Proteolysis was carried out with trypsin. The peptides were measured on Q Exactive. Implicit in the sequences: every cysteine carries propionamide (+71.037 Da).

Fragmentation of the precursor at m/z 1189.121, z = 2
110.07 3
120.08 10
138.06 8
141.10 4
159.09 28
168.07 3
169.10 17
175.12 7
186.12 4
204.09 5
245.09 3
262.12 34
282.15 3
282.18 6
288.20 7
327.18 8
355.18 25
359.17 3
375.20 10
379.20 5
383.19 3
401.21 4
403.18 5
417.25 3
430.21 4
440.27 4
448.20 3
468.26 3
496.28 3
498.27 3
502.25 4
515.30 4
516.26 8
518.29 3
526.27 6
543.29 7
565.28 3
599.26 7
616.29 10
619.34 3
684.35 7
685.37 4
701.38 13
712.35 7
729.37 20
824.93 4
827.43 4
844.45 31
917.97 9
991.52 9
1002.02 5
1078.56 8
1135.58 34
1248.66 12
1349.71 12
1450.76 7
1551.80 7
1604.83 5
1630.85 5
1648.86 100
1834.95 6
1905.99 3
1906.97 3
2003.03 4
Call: FNLPAWPTTTIGSFPQTTEIR
Assignment confidence: 99%
Molecular formula: C110H165N27O32; Cleavages seen: 18 of 20; Observed mass: 2376.227 Da
Peak identities:
110.07 3 ?
120.08 10 imm(F)
138.06 8 ?
141.10 4 PA-CO internal
159.09 28 imm(W)
168.07 3 ?
169.10 17 PA internal
175.12 7 y1
186.12 4 ?
204.09 5 ?
245.09 3 b2-NH3
262.12 34 b2
282.15 3 ?
282.18 6 LPA internal
288.20 7 y2
327.18 8 ?
355.18 25 PAW internal
359.17 3 ?
375.20 10 b3
379.20 5 ?
383.19 3 ?
401.21 4 ?
403.18 5 ?
417.25 3 y3
430.21 4 ?
440.27 4 ?
448.20 3 ?
468.26 3 LPAW internal
496.28 3 ?
498.27 3 ?
502.25 4 ?
515.30 4 a5
516.26 8 ?
518.29 3 y4
526.27 6 b5-NH3
543.29 7 b5
565.28 3 ?
599.26 7 ?
616.29 10 ?
619.34 3 y5
684.35 7 ?
685.37 4 ?
701.38 13 a6
712.35 7 b6-NH3
729.37 20 b6
824.93 4 y15++
827.43 4 y7-NH3
844.45 31 y7
917.97 9 y16++
991.52 9 y8
1002.02 5 y18++
1078.56 8 y9
1135.58 34 y10
1248.66 12 y11
1349.71 12 y12
1450.76 7 y13
1551.80 7 y14
1604.83 5 ?
1630.85 5 ?
1648.86 100 y15
1834.95 6 y16
1905.99 3 y17
1906.97 3 ?
2003.03 4 y18